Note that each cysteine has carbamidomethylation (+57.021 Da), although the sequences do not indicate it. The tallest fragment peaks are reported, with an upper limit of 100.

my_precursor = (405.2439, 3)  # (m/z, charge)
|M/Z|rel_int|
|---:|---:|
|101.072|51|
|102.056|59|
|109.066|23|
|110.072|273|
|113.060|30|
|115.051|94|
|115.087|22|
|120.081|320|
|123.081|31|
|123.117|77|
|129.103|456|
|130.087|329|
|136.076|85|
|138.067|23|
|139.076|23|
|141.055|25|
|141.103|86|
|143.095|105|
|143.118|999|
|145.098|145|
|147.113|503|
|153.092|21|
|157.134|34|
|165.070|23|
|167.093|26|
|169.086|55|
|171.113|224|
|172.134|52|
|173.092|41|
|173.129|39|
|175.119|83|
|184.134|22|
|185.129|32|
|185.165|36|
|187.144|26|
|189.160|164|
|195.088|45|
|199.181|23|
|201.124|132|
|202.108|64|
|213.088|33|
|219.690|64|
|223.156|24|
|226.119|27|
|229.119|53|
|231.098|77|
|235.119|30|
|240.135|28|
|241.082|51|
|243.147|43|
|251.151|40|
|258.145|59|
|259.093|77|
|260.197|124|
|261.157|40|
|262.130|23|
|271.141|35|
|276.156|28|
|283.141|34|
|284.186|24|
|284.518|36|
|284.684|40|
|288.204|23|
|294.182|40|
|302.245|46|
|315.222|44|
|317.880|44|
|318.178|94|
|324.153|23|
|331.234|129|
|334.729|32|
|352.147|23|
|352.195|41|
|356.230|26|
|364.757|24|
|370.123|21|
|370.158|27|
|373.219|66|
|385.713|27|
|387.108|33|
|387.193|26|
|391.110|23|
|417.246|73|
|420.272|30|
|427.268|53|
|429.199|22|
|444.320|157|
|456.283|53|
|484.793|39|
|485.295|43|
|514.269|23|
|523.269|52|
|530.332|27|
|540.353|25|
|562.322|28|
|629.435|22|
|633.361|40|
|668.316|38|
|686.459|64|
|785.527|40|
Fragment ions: 147.113 y1, 260.197 y2, 331.234 y3, 444.320 y4, 686.459 y5, 785.527 y6, 171.113 b2, 429.199 b4, 129.103 y1-H2O, 130.087 y1-NH3, 143.118 a2, 427.268 internal-K[GG]LA, 540.353 internal-K[GG]LAI, 102.056 Imm-E
Candidate peptides: {"AVEEVK[GG]LAIK": "confident, 99%"}
Theoretical neutral mass: 1212.7078 Da; Error: +1.7 ppm; Bonds covered: 7 of 9; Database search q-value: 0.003; Neutral mass: 1212.710 Da; Residues whose order the peaks leave open: A1-V2

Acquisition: Source species: Homo sapiens. Conditions of this sample: strain: U2OS; material: cells; treatment: MG132 (proteasome inhibitor); dose: 10 µM; time: 4 h; medium: DMEM with 10% fetal bovine serum; extract: diGly (K-ε-GG) antibody enrichment; fraction: pool P2. Peptides were produced with trypsin as the protease. Measured on Q Exactive (HCD).